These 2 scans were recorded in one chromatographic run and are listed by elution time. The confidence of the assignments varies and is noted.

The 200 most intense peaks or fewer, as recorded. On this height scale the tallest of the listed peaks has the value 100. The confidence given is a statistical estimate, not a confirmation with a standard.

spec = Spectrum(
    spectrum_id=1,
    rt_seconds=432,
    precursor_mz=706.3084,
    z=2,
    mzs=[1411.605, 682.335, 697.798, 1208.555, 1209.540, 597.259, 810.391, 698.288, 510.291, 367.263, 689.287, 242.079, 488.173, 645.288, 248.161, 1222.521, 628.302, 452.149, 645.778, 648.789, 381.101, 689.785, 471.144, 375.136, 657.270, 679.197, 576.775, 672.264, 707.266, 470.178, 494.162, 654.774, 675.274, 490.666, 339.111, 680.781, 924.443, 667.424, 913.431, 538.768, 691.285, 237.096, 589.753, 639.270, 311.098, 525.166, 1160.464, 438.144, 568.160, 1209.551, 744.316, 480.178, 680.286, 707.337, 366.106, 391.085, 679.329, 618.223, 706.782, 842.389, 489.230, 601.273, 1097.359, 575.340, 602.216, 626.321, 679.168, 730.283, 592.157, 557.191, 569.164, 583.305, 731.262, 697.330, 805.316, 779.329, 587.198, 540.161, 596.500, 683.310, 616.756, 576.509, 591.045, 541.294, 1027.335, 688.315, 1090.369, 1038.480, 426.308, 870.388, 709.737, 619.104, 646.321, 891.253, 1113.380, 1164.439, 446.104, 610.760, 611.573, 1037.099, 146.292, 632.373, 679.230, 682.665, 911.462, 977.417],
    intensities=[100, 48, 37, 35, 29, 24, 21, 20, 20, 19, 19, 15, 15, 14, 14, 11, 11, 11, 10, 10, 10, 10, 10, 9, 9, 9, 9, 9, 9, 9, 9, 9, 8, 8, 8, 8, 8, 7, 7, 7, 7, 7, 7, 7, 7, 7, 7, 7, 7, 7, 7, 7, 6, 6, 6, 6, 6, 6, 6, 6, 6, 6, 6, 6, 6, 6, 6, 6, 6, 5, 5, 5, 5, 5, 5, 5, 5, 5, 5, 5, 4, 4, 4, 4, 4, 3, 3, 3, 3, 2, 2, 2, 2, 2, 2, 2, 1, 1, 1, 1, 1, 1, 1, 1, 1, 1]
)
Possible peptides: no reliable match

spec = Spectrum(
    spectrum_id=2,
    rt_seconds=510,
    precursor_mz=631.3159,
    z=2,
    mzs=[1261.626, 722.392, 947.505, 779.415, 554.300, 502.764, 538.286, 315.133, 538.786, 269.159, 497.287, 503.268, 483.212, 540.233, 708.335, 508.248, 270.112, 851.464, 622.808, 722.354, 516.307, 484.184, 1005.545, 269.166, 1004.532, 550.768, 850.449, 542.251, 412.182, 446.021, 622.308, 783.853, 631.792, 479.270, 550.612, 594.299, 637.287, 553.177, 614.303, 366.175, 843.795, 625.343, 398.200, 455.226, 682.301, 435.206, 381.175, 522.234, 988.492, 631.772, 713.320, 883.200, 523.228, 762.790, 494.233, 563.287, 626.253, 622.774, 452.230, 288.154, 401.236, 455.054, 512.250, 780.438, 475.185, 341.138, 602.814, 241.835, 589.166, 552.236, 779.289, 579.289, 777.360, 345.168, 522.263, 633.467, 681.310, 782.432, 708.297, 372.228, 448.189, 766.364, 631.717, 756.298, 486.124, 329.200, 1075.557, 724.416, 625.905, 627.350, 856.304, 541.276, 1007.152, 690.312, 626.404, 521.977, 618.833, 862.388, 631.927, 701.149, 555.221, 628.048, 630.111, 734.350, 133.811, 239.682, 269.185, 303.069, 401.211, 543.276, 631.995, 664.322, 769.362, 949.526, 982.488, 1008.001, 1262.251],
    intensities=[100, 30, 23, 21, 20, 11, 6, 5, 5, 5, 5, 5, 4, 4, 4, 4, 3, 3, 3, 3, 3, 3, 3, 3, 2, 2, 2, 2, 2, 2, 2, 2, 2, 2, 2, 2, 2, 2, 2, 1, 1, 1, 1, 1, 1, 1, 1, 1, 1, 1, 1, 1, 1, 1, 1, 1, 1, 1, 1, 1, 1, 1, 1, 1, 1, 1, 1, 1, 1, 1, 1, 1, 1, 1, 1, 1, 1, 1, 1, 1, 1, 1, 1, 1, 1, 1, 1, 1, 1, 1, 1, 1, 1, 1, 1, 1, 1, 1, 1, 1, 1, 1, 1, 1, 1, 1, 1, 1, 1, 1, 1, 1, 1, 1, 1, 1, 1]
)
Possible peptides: unidentified

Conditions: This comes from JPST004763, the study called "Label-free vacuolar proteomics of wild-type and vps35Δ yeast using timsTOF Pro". The sample analysed here came from Saccharomyces cerevisiae. Experimental condition: strain: BY4741; material: isolated vacuoles; genotype: wild type; time: stationary phase. Protease for the digest: trypsin. These spectra were measured on timsTOF Pro.